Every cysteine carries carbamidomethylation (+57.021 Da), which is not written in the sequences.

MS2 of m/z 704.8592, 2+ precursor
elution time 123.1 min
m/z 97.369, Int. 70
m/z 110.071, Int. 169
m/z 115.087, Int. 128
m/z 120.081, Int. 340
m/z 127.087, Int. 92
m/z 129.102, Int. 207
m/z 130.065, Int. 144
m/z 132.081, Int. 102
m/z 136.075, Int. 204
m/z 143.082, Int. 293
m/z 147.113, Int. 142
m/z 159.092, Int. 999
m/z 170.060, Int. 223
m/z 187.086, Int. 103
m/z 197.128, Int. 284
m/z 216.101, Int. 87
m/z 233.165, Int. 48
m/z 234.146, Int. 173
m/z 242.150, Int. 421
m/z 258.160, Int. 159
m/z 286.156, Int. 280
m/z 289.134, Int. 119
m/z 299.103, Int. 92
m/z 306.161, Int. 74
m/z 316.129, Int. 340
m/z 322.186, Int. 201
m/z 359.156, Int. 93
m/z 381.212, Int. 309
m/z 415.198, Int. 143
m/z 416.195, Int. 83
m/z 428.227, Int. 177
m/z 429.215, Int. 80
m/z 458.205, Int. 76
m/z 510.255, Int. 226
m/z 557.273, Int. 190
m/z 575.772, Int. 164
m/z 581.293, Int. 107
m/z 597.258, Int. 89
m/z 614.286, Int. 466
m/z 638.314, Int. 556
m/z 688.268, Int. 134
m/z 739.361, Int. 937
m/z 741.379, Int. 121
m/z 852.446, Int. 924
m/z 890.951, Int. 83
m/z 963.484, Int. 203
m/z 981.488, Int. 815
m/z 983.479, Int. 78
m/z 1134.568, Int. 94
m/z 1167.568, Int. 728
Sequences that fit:
  AAVWEITGAEFSK, secure, 99%
Modified residues: none; Formula: C65H97N15O20; Calculated mass: 1407.7034 Da; Explained intensity: 74%; Organism: Homo sapiens; Measured neutral mass: 1407.704 Da; Stretches of unproven order: none
Ion assignments:
  115.087 a_2
  120.081 Imm-F
  129.102 y_1-18
  143.082 b_2
  147.113 y_1
  159.092 Imm-W
  234.146 y_2
  242.150 b_3
  258.160 VW-28 internal
  286.156 VW internal
  316.129 WE internal
  359.156 TGAE internal
  381.212 y_3
  415.198 VWE internal
  428.227 b_4
  429.215 WEI internal
  510.255 y_4
  557.273 b_5
  575.772 y_10-17^2
  581.293 y_5
  638.314 y_6
  739.361 y_7
  852.446 y_8
  963.484 y_9-18
  981.488 y_9
  1167.568 y_10

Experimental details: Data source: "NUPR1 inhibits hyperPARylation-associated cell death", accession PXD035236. Source organism: Homo sapiens. Experimental condition: strain: MiaPaCa-2; material: cell lysate immunoprecipitate; genotype: Flag-NUPR1 overexpression; treatment: control (complete DMEM); time: 24 h; extract: anti-Flag immunoprecipitation. The peptides come from proteins digested with trypsin. Instrument: Q Exactive Plus; fragmentation: HCD.